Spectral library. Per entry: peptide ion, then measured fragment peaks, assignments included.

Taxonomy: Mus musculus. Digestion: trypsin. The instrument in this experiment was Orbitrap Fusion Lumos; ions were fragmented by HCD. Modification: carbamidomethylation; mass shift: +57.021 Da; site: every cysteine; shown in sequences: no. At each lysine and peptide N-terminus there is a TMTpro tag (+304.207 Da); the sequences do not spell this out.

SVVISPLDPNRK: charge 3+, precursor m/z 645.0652
110.0714  0.076
120.0809  0.077
172.1730  0.185
175.1187  0.054
178.2560  0.150
178.2661  0.125
210.0257  0.160
230.1705  0.239
232.1769  0.058
250.1512  0.059
305.2147  0.154 [whole tag]
314.6725  0.074
323.2251  0.060
343.1832  0.313
385.7278  0.232
386.2148  0.050
388.2889  0.125
392.2463  0.131 [b1]
399.7253  0.193
401.2487  0.070 [y4-17^2]
409.7624  1.000 [y4^2]
441.2447  0.155
451.2444  0.103
451.3206  0.429 [y1]
473.2431  0.480
491.3156  0.161 [b2]
499.2965  0.093
515.2752  0.115
522.3566  0.048
540.7795  0.084
554.7744  0.078
562.3521  0.057
574.8113  0.126
580.3636  0.304
588.8066  0.072
590.3856  0.270 [b3]
613.3356  0.067
628.3435  0.064
661.3929  0.204
662.3942  0.305
679.4324  0.181
685.3606  0.091
703.4676  0.176 [b4]
751.4420  0.053
790.5018  0.142 [b5]
798.4425  0.073
801.4932  0.078 [y4-17]
815.4880  0.056
818.5186  0.248 [y4]
826.4995  0.132
853.0049  0.063
867.5172  0.064
880.5204  0.052
887.5278  0.206
888.5299  0.274
889.0308  0.497
919.0478  0.094
989.5662  0.068
1115.6660  0.214 [b8]
1143.6803  0.078 [y7]
1230.7134  0.080 [y8]
1343.7893  0.047 [y9]
1618.9288  0.075
1619.9226  0.103
Confidence in the match: very high